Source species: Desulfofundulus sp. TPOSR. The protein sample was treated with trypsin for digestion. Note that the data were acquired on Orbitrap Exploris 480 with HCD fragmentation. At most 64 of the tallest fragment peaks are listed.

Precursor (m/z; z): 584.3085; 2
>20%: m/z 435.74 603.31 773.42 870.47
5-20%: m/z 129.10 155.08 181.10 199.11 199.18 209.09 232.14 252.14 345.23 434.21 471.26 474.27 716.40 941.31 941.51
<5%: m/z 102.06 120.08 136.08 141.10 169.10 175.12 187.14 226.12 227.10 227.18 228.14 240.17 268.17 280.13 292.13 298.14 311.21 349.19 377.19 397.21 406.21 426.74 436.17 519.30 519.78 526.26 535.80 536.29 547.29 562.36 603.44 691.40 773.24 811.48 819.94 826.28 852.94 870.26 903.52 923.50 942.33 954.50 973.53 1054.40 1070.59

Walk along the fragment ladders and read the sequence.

The precursor ion (m/z 584.3085, charge 2+) has a neutral mass of 1166.602 Da.

From the C-terminus, the y series, with water plus one proton (19.018) as its origin:
y1 175.12: +156.10 = R
y2 232.14: +57.02 = G
y3 345.23: +113.09 = L/I
y4 474.27: +129.04 = E
y5 603.31: +129.04 = E
y6 716.40: +113.09 = L/I
y7 773.42: +57.02 = G
y8 870.47: +97.05 = P
y9 941.51: +71.04 = A
From: last y ion; to: whole peptide (MH+); difference: 226.10 = a gap consistent with E + P

For the b series, read from the N-terminus and start from a proton (1.007):
b2 227.10: +226.09 = a gap consistent with E + P
b3 298.14: +71.04 = A

Putting the steps together: [226.09 Da]APGLEELGR. This is not a full sequence. L = Leu or Ile.

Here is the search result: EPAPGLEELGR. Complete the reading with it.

EP accounts for the 226.09 gap (calc. 226.095).
Calculated mass 1166.593 Da; observed 1166.602 Da.

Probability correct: 0.99
Peak annotations:
175.12 → y1
232.14 → y2
345.23 → y3
474.27 → y4
603.31 → y5
716.40 → y6
773.42 → y7
870.47 → y8
435.74 → y8²⁺
941.51 → y9
471.26 → y9²⁺
519.78 → y10²⁺
227.10 → b2
298.14 → b3
426.74 → y8-H2O²⁺
923.50 → y9-H2O
209.09 → b2-H2O
280.13 → b3-H2O
377.19 → b4-H2O
434.21 → b5-H2O
547.29 → b6-H2O
102.06 → a1
199.11 → a2
141.10 → internal PA-CO
155.08 → internal PG
169.10 → internal PA
226.12 → internal APG
268.17 → internal PGL
397.21 → internal PGLE
526.26 → internal PGLEE